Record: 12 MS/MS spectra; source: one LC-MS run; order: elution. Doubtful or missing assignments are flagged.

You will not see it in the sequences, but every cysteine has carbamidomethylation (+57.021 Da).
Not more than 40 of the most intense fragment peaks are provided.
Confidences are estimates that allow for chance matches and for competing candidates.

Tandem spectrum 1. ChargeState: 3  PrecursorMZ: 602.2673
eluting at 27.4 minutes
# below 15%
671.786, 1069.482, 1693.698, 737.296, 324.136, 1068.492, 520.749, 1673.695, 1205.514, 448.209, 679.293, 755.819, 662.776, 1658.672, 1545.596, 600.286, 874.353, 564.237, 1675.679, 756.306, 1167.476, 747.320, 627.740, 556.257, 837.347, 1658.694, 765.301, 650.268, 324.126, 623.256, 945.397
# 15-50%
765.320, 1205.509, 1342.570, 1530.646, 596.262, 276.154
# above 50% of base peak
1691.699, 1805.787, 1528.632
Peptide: LYGEHPYAHSSDGDEK
Certainty: very strong
Not ruled out: none
Labelled peaks: 276.154: y2 | 448.209: y4 | 596.262: p-H2O+++ | 600.286: b5 | 650.268: y6 | 662.776: y12-H2O++ | 671.786: y12++ | 679.293: b12++ | 737.296: y7 | 755.819: y14-H2O++ | 756.306: b14-H2O++ | 765.320: b14++ | 837.347: y15-H2O++ | 874.353: y8 | 945.397: y9 | 1068.492: b9 | 1205.509: y11 | 1342.570: y12 | 1528.632: y14 | 1658.672: b15 | 1673.695: y15-H2O | 1691.699: y15

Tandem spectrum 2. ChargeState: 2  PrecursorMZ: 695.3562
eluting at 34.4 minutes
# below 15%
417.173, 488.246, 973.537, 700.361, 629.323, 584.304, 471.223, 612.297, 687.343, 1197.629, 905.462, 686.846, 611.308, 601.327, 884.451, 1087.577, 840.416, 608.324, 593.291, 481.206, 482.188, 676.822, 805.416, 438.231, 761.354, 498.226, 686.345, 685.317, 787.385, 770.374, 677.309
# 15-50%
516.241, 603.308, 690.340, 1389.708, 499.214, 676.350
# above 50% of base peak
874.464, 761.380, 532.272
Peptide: SSQNVIASAPGSSGK
Certainty: very strong
Not ruled out: none
Labelled peaks: 417.173: b4 | 488.246: a5 | 498.226: b5-H2O | 499.214: b5-NH3 | 516.241: b5 | 532.272: y6 | 601.327: a6 | 603.308: y7 | 608.324: y13++ | 611.308: b6-H2O | 612.297: b6-NH3 | 629.323: b6 | 686.345: p-H2O++ | 686.846: p-NH3++ | 687.343: p-NH3++ isotope | 690.340: y8 | 700.361: b7 | 761.380: y9 | 770.374: b8-NH3 | 787.385: b8 | 840.416: b9-H2O | 874.464: y10 | 973.537: y11 | 1087.577: y12 | 1197.629: y13-H2O

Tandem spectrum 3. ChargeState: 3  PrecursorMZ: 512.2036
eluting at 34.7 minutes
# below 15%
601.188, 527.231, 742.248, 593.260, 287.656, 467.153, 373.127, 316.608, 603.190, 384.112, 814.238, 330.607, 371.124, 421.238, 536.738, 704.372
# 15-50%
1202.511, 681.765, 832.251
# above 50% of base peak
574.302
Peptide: DGCMHCAEPGCLK
Certainty: strong
Not ruled out: none
Labelled peaks: 287.656: y5++ | 527.231: y9-H2O++ | 574.302: y5 | 601.188: b5 | 681.765: y11++ | 814.238: b7-H2O | 832.251: b7 | 1202.511: y10

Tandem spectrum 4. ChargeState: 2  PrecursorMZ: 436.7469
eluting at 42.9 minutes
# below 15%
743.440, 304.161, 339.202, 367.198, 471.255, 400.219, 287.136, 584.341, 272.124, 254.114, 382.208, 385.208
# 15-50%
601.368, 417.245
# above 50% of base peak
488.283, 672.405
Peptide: EAALALER
Certainty: very strong
Not ruled out: none
Labelled peaks: 254.114: b3-H2O | 272.124: b3 | 287.136: y2-NH3 | 304.161: y2 | 367.198: b4-H2O | 385.208: b4 | 400.219: y3-NH3 | 417.245: y3 | 471.255: y4-NH3 | 488.283: y4 | 584.341: y5-NH3 | 601.368: y5 | 672.405: y6 | 743.440: y7

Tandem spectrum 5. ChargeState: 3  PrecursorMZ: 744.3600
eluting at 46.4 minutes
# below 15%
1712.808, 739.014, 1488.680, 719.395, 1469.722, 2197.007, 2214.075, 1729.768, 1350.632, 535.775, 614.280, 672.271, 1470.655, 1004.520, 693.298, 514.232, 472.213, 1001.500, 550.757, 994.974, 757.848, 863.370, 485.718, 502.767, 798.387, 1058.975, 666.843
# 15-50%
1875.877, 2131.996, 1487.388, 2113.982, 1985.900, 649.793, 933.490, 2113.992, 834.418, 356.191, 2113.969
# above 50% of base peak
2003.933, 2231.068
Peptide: VQQYQDHAGAEAVDSSGLEVK
Certainty: very strong
Not ruled out: none
Labelled peaks: 356.191: b3 | 485.718: b8++ | 502.767: y10++ | 514.232: b9++ | 614.280: b11++ | 649.793: b12++ | 666.843: y14++ | 719.395: y7 | 834.418: y8 | 863.370: b17-H2O++ | 933.490: y9 | 1004.520: y10 | 1469.722: y15 | 1712.808: y17 | 1875.877: y18 | 1985.900: b19 | 2003.933: y19 | 2113.982: y20-H2O | 2131.996: y20 | 2231.068: p

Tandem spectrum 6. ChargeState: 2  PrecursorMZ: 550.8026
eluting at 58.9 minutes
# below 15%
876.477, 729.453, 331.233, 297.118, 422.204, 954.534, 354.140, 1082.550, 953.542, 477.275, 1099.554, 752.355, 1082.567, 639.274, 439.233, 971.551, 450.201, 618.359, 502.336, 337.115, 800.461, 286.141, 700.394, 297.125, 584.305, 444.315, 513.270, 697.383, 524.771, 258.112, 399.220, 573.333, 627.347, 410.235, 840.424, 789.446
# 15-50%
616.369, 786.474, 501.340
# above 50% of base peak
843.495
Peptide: EQGGLDGLLAK
Certainty: very strong
Not ruled out: none
Labelled peaks: 258.112: b2 | 286.141: internal GLD | 297.118: b3-H2O | 331.233: y3 | 354.140: b4-H2O | 444.315: y4 | 477.275: y10-H2O++ | 501.340: y5 | 616.369: y6 | 639.274: b7-H2O | 729.453: y7 | 752.355: b8-H2O | 786.474: y8 | 843.495: y9 | 953.542: y10-H2O | 954.534: y10-NH3 | 971.551: y10

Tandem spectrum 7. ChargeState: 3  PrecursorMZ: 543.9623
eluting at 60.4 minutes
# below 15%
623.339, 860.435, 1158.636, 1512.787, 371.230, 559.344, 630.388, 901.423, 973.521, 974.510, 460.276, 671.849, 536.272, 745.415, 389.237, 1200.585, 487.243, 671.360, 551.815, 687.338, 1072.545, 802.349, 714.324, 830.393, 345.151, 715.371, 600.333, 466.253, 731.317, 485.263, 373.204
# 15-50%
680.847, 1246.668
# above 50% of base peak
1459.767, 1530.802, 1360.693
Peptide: VAVDSGKLDDAVAELK
Certainty: very strong
Not ruled out: none
Labelled peaks: 371.230: y3-H2O | 373.204: y7++ | 389.237: y3 | 460.276: y4 | 536.272: b11++ | 559.344: y5 | 623.339: y12++ | 630.388: y6 | 671.849: y13-H2O++ | 680.847: y13++ | 745.415: y7 | 860.435: y8 | 973.521: y9 | 1158.636: y11 | 1360.693: y13 | 1459.767: y14 | 1512.787: y15-H2O | 1530.802: y15

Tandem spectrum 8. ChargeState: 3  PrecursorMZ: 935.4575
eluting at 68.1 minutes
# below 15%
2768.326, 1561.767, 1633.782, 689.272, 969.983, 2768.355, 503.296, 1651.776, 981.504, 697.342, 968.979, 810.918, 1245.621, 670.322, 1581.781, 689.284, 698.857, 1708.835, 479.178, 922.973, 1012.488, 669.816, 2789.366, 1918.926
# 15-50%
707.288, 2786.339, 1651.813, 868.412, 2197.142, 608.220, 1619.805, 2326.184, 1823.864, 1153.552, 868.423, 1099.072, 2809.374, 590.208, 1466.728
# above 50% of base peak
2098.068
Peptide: EGEYEVPRPQPLANAGDISDYSLQR
Certainty: very strong
Not ruled out: none
Labelled peaks: 479.178: b4 | 503.296: y4 | 590.208: b5-H2O | 608.220: b5 | 669.816: y12++ | 670.322: y12++ isotope | 689.272: b6-H2O | 707.288: b6 | 868.412: y7 | 922.973: y17++ | 968.979: b18++ | 981.504: y8 | 1012.488: b19++ | 1099.072: y20++ | 1153.552: y10 | 1466.728: b13 | 1619.805: y15 | 1633.782: b15-H2O | 1651.813: b15 | 1708.835: b16 | 1823.864: b17 | 1918.926: b18-H2O | 2098.068: y19 | 2197.142: y20 | 2326.184: y21

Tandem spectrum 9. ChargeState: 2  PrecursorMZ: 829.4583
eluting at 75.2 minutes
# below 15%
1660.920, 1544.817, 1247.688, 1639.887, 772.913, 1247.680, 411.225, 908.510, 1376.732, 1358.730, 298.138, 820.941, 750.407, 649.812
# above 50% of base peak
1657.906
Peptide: LPAEPLEQALNHLGR
Certainty: strong
Not ruled out: none
Labelled peaks: 298.138: internal PAE | 411.225: b4 | 750.407: b7 | 772.913: y14++ | 820.941: p-NH3++ | 908.510: y8 | 1247.688: y11 | 1358.730: y12-H2O | 1376.732: y12 | 1544.817: y14 | 1657.906: p

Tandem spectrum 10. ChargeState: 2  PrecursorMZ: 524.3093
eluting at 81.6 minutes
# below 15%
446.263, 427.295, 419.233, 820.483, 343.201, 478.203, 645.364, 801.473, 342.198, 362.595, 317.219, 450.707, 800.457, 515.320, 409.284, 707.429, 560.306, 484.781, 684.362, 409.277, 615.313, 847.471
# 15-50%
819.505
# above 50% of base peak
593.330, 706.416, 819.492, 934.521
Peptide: LDLIFEGLK
Certainty: weak
Not ruled out: LDLLFEGLK - weak
Mass alone cannot separate the I and L versions.
Labelled peaks, taking the likeliest candidate: 317.219: y3 | 342.198: b3 | 446.263: y4 | 593.330: y5 | 706.416: y6 | 801.473: y7-H2O | 819.492: y7 | 934.521: y8

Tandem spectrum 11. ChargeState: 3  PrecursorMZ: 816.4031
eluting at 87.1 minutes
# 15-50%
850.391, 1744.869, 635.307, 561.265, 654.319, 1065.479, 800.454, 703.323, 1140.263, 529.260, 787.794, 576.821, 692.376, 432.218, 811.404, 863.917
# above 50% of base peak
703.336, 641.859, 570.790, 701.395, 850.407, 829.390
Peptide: LQSEQNQLQAELSQFAAEAADR
Certainty: strong
Not ruled out: none
Labelled peaks: 432.218: y4 | 561.265: y5 | 654.319: y12++ | 703.336: y7 | 850.407: y8 | 1065.479: y10 | 1744.869: b15

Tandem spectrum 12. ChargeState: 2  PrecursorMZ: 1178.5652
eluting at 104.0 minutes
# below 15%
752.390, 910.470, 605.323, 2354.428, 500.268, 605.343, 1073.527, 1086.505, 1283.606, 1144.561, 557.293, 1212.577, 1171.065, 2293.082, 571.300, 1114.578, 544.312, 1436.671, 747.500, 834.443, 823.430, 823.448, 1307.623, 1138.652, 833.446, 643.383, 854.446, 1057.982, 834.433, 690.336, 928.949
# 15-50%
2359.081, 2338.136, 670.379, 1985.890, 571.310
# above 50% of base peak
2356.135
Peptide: ALSDLAVYSEYAYSAFSETLR
Certainty: strong
Not ruled out: none
Labelled peaks: 500.268: b5 | 571.310: b6 | 605.323: y5 | 670.379: b7 | 752.390: y6 | 823.430: y7 | 833.446: b8 | 910.470: y8 | 928.949: y16++ | 1073.527: y9 | 1086.505: y19++ | 1144.561: y10 | 1212.577: b11 | 1283.606: b12 | 1307.623: y11 | 1436.671: y12 | 2356.135: p

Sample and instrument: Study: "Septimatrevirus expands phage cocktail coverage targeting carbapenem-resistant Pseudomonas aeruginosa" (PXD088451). Proteins extracted in SDT buffer at 95°C, FASP digestion with trypsin, peptides extracted with formic acid/acetonitrile into PEG-preloaded vials; nanoLC (RSLC, 2-column, 108 min) DDA on timsTOF HT. For digestion, trypsin was used. MS instrument: timsTOF HT.